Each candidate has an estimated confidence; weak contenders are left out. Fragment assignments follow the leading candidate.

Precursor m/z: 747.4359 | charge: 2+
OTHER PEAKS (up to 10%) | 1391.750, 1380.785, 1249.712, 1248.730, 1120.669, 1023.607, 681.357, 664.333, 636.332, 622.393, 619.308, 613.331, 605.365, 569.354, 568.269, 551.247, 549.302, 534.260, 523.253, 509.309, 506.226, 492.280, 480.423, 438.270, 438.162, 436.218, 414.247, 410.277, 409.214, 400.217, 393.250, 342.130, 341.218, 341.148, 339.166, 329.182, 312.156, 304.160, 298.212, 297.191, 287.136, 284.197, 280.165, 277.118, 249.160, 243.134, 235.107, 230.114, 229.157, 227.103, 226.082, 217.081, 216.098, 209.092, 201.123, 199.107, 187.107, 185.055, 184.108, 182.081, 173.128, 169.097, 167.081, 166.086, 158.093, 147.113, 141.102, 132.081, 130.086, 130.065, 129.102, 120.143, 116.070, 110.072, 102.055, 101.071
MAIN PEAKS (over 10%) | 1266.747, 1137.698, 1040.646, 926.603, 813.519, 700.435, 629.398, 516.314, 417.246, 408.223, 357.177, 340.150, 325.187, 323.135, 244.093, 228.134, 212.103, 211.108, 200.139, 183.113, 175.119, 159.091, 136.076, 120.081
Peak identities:
ion	m/z
y1+ +R	175.119
y2+ +E	304.160
y3+ +L	417.246
y4+ +V	516.314
y5+ +L	629.398
y6+ +A	700.435
y7+ +I	813.519
y8+ +L	926.603
y9+ +N	1040.646
y10+ +P	1137.698
y10++	569.354
y11+ +E	1266.747
y12+ +N	1380.785
b2+ +LN	228.134
b3+ +E	357.177
b5+ +PN	568.269
b6+ +L	681.357
y1-NH3+	158.093
y2-NH3+	287.136
y3-NH3+	400.217
y10-NH3+	1120.669
y11-H2O+	1248.730
y11-NH3+	1249.712
b2-NH3+	211.108
b3-H2O+	339.166
b3-NH3+	340.150
b4-H2O+	436.218
b5-NH3+	551.247
b6-NH3+	664.333
a2+	200.139
a3+	329.182
int PN-CO	184.108
int EP-CO	199.107
int EP-H2O	209.092
int PN	212.103
int NE-CO	216.098
int NE-H2O	226.082
int EP	227.103
int LE	243.134
int NE	244.093
int ALV	284.197
int LIA	298.212
int NEP-H2O	323.135
int PNL	325.187
int NEP	341.148
int NLI	341.218
int PNLI	438.270
int PNLIA	509.309
int PNLIAL	622.393
immonium E	102.055
Peptide matches:
#1 LNEPNLIALVLER - 99%
PTMs: none
Theoretical neutral mass: 1492.8613 Da
Matched intensity: 76%
Bonds covered: 12 of 12
Organism: Drosophila melanogaster
Observed mass: 1492.857 Da
Residues whose order the peaks leave open: none

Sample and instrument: The material is from Drosophila melanogaster. Digestion of the proteins employed trypsin. The spectra come from Q Exactive, and fragmentation was by HCD.